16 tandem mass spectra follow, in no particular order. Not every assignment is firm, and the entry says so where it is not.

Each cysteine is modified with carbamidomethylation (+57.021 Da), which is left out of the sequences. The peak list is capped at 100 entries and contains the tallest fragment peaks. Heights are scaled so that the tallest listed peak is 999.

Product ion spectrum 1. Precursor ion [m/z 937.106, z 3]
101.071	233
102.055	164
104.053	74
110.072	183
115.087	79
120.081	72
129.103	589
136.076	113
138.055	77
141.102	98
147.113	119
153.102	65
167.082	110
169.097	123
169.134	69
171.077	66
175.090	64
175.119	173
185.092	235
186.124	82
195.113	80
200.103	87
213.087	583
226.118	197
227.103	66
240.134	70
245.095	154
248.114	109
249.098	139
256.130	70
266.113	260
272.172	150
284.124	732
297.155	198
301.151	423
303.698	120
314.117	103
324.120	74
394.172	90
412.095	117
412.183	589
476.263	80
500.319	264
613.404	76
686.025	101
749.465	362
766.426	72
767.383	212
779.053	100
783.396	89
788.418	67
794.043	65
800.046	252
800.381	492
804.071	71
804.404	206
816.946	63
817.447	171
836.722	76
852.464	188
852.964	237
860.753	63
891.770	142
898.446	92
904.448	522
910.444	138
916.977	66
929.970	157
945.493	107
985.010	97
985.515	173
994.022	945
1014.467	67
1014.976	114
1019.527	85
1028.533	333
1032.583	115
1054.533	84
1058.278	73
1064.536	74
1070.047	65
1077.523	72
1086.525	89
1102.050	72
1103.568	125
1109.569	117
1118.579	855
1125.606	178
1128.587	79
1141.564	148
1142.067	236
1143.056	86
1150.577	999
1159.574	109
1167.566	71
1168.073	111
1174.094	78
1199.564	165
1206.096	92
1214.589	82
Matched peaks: 147.11 y1 +K, 749.47 y6, 1032.58 y9 +PAD, 766.43 y14++, 816.95 y15++ +T, 852.46 y16++ +A, 916.98 y17++ +E, 945.49 y18++ +G, 994.02 y19++ +P, 1077.52 y20++ +S(ph), 1199.56 y22++ +PM(ox), 213.09 b2 +DP, 284.12 b3 +A, 412.18 b4 +Q, 129.10 y1-H2O, 985.01 y19-H2O++, 985.52 y19-NH3++, 1028.53 y20-H3PO4++, 1102.05 y21-H3PO4++, 1150.58 y22-H3PO4++, 1167.57 y22-CH4SO++, 266.11 b3-H2O, 394.17 b4-H2O, 185.09 a2, 256.13 a3, 904.45 precursor-H3PO4+++, 141.10 internal PA-CO, 169.10 internal PA, 200.10 internal AQ, 226.12 internal QP, 245.10 internal PM(ox), 297.16 internal PAQ, 301.15 internal ATQ, 412.10 internal PM(ox)S(ph), 101.07 imm. Q, 102.06 imm. E, 104.05 imm. M, 136.08 imm. Y, 852.96 y16++ isotope, 1168.07 y22-CH4SO++ isotope
Peptide: DPAQPM(ox)S(ph)PGEATQSGARPADRYGLLK, probability 99%

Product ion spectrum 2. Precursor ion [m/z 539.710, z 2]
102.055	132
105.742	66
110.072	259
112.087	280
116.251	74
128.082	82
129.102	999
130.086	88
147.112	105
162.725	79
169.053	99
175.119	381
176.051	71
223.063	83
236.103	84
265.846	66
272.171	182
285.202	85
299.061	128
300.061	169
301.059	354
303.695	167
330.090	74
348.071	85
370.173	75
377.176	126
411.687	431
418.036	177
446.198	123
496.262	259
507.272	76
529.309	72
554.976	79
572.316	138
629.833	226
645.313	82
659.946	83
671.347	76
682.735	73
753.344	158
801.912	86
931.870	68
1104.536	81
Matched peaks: 175.12 y1 +R, 272.17 y2 +P, 496.26 y4 +HS, 753.34 y6 +PC, 377.18 y6++, 411.69 y7-H3PO4++, 110.07 imm. H, 112.09 imm. R-NH3
Peptide: ASS(ph)PCHSPR, probability 95%

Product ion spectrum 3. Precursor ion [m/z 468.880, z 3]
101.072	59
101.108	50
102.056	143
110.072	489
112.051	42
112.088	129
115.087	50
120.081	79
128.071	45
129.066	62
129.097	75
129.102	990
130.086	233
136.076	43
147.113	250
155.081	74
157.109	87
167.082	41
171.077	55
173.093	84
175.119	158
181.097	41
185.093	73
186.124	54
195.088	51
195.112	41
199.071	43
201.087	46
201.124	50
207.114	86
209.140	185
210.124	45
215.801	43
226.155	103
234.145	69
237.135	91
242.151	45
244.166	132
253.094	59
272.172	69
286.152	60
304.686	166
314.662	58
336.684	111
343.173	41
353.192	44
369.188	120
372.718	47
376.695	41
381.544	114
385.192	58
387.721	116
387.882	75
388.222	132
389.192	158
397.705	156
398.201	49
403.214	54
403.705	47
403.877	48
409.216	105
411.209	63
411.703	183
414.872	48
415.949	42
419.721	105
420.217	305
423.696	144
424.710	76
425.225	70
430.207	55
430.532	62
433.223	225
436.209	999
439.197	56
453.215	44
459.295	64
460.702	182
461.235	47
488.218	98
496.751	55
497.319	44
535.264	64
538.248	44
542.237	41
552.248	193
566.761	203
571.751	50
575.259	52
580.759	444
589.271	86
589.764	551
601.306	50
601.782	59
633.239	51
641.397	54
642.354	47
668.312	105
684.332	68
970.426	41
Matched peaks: nothing assigned
Peptide: no confident match

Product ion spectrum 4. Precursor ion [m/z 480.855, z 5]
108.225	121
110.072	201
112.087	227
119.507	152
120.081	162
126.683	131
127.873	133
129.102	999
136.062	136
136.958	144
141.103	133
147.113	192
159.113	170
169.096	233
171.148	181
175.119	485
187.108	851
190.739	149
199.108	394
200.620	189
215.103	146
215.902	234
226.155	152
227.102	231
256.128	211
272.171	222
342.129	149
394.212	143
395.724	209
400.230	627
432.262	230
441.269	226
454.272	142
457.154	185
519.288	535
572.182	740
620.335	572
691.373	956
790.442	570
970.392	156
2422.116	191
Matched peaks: nothing assigned
Peptide: not identified

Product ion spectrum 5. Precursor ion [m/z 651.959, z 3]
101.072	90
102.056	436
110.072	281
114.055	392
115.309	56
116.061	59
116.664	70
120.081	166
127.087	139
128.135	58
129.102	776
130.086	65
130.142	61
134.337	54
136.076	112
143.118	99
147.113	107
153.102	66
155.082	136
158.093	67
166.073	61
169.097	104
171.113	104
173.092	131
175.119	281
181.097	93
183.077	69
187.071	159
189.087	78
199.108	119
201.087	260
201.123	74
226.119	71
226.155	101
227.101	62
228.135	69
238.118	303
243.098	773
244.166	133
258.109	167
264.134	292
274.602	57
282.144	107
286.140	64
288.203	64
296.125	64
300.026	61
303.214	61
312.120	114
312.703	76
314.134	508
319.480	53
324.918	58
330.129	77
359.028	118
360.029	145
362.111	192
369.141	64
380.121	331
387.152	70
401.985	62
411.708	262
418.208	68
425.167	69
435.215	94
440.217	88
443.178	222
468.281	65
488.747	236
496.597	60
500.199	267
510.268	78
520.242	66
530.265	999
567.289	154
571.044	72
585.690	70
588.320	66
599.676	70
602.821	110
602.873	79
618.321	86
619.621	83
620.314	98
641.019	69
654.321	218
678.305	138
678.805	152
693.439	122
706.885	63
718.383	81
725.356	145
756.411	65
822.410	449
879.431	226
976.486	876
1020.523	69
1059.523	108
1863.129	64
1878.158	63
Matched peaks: 175.12 y1 +R, 510.27 y4 +STF, 567.29 y5 +G, 654.32 y6 +S, 725.36 y7 +A, 822.41 y8 +P, 411.71 y8++, 879.43 y9 +G, 440.22 y9++, 976.49 y10 +P, 488.75 y10++, 678.31 y13++ +PTT(ph), 114.06 b1 +(ac)-A, 243.10 b2 +E, 314.13 b3 +A, 443.18 b4 +E, 500.20 b5 +G, 158.09 y1-NH3, 1059.52 y11-H3PO4, 530.27 y11-H3PO4++, 296.13 b3-H2O, 425.17 b4-H2O, 286.14 a3, 127.09 internal PG-CO, 155.08 internal PG, 169.10 internal PA, 171.11 internal PT-CO, 173.09 internal EA-CO, 181.10 internal PT-H2O, 183.08 internal EA-H2O, 187.07 internal EG, 189.09 internal ST, 199.11 internal PT, 201.09 internal EA, 226.12 internal GPA, 258.11 internal AEG, 312.12 internal EAE-H2O, 330.13 internal EAE, 362.11 internal PTT(ph)-H2O, 380.12 internal PTT(ph), 387.15 internal EAEG, 102.06 imm. E, 120.08 imm. F, 678.81 y13++ isotope
Peptide: (ac)-AEAEGVPTT(ph)PGPASGSTFR, probability 95%

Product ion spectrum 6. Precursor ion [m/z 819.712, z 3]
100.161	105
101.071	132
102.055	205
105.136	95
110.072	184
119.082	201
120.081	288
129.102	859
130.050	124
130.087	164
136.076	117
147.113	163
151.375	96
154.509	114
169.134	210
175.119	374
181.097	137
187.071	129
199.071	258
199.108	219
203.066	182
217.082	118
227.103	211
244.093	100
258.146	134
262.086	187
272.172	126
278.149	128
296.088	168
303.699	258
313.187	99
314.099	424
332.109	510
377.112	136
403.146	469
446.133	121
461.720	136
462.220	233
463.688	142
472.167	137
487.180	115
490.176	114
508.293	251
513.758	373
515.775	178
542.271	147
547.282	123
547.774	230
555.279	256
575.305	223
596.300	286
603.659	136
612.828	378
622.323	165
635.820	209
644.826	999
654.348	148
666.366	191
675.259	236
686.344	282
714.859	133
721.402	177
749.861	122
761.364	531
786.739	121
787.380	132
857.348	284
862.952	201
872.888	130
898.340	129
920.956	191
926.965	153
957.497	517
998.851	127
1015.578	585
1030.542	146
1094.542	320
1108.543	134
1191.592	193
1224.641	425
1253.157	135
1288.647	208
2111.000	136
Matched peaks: 175.12 y1 +R, 666.37 y5, 1094.54 y9, 547.77 y9++, 1191.59 y10 +P, 596.30 y10++, 1288.65 y11 +P, 644.83 y11++, 130.05 b1 +(ac)-S, 217.08 b2 +S, 332.11 b3 +D, 403.15 b4 +A, 490.18 b5 +S, 675.26 b7 +QG, 1030.54 y9-CH4SO, 515.78 y9-CH4SO++, 1224.64 y11-CH4SO, 612.83 y11-CH4SO++, 635.82 y11-H2O++, 686.34 y12-H3PO4++, 199.07 b2-H2O, 314.10 b3-H2O, 472.17 b5-H2O, 102.06 a1, 101.07 imm. Q, 110.07 imm. H
Peptide: (ac)-SSDASQGVITT(ph)PPPPSM(ox)PHKER, probability 95%

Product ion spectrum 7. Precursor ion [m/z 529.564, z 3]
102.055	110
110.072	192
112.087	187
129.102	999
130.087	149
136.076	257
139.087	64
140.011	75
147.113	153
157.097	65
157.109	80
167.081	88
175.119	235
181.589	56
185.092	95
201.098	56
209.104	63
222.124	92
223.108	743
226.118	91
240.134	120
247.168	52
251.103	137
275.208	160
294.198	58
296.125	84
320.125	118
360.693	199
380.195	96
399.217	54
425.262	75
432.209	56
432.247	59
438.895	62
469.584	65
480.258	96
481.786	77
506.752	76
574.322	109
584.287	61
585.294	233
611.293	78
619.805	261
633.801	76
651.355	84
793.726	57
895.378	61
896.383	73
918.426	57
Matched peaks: nothing assigned
Peptide: no reliable match

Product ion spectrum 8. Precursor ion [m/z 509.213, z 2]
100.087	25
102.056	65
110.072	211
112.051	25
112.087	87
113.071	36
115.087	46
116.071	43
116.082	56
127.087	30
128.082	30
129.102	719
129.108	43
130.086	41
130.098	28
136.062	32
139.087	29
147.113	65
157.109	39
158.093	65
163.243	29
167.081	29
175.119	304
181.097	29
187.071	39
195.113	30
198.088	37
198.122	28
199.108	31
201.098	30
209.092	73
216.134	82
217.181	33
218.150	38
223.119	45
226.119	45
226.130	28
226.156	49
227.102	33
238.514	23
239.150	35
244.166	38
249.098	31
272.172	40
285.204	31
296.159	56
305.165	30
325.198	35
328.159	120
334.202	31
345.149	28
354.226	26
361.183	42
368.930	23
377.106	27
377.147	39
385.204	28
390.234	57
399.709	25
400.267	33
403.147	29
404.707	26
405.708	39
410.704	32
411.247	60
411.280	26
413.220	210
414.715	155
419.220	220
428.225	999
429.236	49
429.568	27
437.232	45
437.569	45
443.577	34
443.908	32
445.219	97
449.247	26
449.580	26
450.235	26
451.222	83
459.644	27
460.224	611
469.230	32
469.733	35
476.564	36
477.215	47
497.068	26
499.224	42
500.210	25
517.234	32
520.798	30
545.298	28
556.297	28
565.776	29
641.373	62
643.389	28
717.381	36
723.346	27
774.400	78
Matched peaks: nothing assigned
Peptide: no peptide assigned

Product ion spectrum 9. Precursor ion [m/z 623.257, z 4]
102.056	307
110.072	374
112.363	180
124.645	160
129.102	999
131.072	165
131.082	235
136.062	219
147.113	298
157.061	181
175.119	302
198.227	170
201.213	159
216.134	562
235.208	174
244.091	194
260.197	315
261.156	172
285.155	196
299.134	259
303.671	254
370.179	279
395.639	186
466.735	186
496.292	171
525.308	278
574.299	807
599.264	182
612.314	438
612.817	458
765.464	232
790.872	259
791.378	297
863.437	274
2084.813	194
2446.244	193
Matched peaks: nothing assigned
Peptide: unassigned

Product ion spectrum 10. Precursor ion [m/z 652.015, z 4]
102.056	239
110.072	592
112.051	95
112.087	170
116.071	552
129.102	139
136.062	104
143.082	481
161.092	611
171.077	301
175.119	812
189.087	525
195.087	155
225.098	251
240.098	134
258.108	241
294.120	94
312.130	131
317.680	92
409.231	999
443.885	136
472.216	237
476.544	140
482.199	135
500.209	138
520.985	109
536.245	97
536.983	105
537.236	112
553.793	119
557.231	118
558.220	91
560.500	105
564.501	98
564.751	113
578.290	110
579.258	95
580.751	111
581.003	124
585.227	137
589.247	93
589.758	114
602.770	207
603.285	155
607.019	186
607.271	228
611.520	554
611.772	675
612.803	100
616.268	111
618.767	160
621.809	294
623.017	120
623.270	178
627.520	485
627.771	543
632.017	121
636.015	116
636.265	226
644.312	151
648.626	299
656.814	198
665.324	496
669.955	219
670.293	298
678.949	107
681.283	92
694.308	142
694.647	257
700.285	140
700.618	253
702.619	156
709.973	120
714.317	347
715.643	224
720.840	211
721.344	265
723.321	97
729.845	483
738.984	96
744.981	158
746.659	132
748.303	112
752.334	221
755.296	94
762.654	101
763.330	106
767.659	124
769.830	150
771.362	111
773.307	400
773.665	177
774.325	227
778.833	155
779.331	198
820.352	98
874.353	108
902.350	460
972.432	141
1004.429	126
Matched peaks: 175.12 y1 +R, 409.23 y3 +PH, 714.32 y11++, 476.54 y11+++, 778.83 y12++ +E, 702.62 y17+++, 748.30 y18+++ +H, 189.09 b2 +ST, 500.21 b5 +SSH, 557.23 b6 +G, 773.31 b8 +TD, 902.35 b9 +E, 558.22 y4-H2O, 317.68 y5-H3PO4++, 578.29 y9-H3PO4++, 618.77 y9-NH3++, 621.81 y10-H3PO4++, 665.32 y11-H3PO4++, 729.85 y12-H3PO4++, 769.83 y12-H2O++, 1004.43 y17-H3PO4++, 171.08 b2-H2O, 258.11 b3-H2O, 482.20 b5-H2O, 755.30 b8-H2O, 161.09 a2, 472.22 a5, 874.35 a9, 627.52 precursor-H3PO4++++, 636.02 precursor-CH4SO++++, 195.09 internal HG, 225.10 internal SH, 294.12 internal SSH-H2O, 312.13 internal SSH, 102.06 imm. E, 110.07 imm. H, 112.09 imm. R-NH3, 627.77 precursor-H3PO4++++ isotope, 636.27 precursor-CH4SO++++ isotope, 779.33 y12++ isotope
Peptide: STSSHGTDEM(ox)ESSSYRDRS(ph)PHR, probability 85%; or STSSHGTDEM(ox)ESSS(ph)YRDRSPHR, probability 10%
The peaks do not settle the modification site.

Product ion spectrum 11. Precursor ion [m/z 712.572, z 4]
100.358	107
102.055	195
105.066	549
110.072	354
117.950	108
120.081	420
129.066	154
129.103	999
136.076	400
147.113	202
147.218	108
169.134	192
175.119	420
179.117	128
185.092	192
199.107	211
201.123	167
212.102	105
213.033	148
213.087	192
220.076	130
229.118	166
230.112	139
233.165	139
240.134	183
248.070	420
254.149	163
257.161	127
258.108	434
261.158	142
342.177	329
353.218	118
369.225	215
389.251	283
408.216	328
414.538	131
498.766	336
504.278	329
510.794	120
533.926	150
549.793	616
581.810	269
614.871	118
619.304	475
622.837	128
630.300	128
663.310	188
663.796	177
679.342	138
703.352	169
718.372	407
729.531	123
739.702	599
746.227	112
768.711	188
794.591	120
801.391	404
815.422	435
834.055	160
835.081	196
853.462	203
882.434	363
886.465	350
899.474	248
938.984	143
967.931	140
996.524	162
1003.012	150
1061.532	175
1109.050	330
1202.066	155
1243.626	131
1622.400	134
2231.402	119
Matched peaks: 175.12 y1 +R, 389.25 y3 +LT, 504.28 y4 +D, 619.30 y5 +D, 718.37 y6 +V, 815.42 y7 +P, 408.22 y7++, 886.47 y8 +A, 1243.63 y11 +LED, 248.07 b2 +SC, 882.43 y16-H3PO4++, 938.98 y17-H3PO4++, 1003.01 y18-H3PO4++, 1109.05 y20-H3PO4++, 967.93 b18-H3PO4++, 220.08 a2, 102.06 imm. E, 110.07 imm. H
Peptide: SCTPSPDQISHRAS(ph)LEDAPVDDLTR, probability 55%; or SCTPSPDQIS(ph)HRASLEDAPVDDLTR, probability 40%
The peaks do not settle the modification site.

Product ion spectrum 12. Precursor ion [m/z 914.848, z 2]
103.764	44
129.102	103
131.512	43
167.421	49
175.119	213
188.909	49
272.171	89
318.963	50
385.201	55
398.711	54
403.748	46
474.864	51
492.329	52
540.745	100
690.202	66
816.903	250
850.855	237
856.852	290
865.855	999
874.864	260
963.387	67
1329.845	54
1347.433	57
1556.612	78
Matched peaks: nothing assigned
Peptide: no peptide assigned

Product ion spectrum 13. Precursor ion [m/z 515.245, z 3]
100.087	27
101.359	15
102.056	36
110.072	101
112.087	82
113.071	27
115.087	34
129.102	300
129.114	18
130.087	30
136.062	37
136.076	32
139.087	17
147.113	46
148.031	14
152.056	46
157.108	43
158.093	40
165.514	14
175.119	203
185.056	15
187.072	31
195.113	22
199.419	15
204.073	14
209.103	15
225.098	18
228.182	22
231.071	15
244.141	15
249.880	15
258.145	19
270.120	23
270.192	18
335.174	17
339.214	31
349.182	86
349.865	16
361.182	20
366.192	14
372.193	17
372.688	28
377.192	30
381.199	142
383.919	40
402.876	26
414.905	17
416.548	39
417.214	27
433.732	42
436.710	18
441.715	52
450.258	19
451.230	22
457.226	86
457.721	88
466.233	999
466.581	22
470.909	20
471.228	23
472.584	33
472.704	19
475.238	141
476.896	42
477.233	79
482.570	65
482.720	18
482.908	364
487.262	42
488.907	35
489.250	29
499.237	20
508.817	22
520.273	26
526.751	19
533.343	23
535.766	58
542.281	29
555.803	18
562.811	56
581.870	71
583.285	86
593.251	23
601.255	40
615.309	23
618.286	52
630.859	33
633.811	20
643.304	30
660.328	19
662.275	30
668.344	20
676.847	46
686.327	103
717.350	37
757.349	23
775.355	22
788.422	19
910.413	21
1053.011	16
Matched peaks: nothing assigned
Peptide: no peptide assigned

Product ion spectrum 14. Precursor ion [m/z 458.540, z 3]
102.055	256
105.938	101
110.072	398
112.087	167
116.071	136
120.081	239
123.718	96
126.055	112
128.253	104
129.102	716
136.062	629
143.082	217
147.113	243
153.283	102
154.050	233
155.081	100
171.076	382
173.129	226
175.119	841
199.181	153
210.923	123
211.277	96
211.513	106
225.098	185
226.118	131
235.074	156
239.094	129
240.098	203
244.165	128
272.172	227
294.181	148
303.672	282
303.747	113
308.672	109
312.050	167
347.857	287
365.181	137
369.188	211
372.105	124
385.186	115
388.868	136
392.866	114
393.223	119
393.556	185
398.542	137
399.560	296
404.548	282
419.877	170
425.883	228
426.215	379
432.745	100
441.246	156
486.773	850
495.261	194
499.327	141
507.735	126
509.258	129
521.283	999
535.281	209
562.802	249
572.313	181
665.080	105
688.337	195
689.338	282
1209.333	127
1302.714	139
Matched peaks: nothing assigned
Peptide: unidentified

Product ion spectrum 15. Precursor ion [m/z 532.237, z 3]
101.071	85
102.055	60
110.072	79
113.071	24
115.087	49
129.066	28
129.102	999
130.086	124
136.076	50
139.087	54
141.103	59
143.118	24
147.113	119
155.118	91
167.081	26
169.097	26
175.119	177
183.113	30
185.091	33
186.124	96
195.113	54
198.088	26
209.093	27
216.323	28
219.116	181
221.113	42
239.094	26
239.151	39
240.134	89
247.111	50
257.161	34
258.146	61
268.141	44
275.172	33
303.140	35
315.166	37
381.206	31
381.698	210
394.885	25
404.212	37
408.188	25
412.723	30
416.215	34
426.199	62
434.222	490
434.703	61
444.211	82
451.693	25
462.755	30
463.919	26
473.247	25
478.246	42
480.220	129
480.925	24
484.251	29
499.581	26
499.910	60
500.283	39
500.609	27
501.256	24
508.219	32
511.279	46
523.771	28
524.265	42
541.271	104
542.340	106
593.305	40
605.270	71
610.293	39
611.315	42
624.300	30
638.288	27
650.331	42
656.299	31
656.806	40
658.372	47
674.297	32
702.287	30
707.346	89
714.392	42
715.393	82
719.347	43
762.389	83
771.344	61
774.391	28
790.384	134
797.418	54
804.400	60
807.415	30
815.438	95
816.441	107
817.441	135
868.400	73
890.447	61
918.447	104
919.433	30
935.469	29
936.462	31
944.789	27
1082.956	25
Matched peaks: nothing assigned
Peptide: not identified

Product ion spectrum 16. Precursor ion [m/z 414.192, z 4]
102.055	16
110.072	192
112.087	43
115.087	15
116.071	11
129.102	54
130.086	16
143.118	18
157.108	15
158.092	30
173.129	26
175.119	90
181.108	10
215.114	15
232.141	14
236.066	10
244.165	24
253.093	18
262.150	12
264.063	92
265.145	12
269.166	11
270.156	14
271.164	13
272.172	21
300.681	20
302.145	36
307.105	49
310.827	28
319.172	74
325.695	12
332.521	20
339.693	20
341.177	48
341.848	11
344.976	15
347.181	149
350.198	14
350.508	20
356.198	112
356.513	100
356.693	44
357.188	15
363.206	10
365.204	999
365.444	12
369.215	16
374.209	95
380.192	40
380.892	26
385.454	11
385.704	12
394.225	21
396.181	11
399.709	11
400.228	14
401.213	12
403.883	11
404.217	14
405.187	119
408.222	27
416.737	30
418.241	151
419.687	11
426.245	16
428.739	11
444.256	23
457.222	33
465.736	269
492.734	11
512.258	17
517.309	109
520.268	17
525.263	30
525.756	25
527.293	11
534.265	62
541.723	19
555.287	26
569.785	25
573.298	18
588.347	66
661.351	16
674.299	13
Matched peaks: nothing assigned
Peptide: no confident match

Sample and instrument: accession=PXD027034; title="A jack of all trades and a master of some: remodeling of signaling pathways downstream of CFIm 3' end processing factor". Taxon: Homo sapiens. Source instrument: Q Exactive HF.